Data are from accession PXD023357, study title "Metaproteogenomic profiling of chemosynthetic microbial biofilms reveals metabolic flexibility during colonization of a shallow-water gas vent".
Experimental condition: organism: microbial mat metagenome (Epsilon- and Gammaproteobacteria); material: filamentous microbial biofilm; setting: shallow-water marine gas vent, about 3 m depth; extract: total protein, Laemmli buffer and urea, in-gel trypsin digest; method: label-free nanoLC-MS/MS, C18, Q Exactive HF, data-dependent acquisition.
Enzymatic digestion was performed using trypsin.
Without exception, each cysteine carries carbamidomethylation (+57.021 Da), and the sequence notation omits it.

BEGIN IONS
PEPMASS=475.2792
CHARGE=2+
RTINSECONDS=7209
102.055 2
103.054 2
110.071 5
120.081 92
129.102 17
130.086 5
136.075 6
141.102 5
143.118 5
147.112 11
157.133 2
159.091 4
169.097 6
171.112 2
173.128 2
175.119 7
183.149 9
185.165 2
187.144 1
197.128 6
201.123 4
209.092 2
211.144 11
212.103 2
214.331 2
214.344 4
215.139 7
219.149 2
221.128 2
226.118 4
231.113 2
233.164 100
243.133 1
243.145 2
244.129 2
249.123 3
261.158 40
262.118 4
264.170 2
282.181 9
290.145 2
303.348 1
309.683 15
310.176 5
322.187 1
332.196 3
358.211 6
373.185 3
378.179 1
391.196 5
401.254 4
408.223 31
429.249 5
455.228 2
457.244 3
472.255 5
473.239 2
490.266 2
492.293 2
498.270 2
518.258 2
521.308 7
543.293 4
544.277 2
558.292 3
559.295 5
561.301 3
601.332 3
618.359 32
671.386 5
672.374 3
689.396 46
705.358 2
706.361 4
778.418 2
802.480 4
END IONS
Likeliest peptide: FIAPIFNK
Conf.: toss-up, 50%
Runners-up: FIAPLFNK (toss-up, 50%)
Leucine and isoleucine cannot be told apart here.
Explained peaks for the first candidate:
* 120.08 = F immonium
* 129.10 = y_1-H2O
* 130.09 = y_1-NH3
* 141.10 = internal AP-CO
* 147.11 = y_1
* 169.10 = internal AP
* 183.15 = internal PI-CO
* 211.14 = internal PI
* 233.16 = a_2
* 243.15 = y_2-H2O
* 244.13 = y_2-NH3
* 261.16 = b_2
* 262.12 = internal FN
* 282.18 = internal IAP
* 309.68 = y_5^2
* 332.20 = b_3
* 358.21 = internal PIF
* 391.20 = y_3-NH3
* 401.25 = a_4
* 408.22 = y_3
* 429.25 = b_4
* 472.26 = internal PIFN
* 521.31 = y_4
* 601.33 = y_5-NH3
* 618.36 = y_5
* 671.39 = b_6-H2O
* 672.37 = y_6-NH3
* 689.40 = b_6
* 802.48 = y_7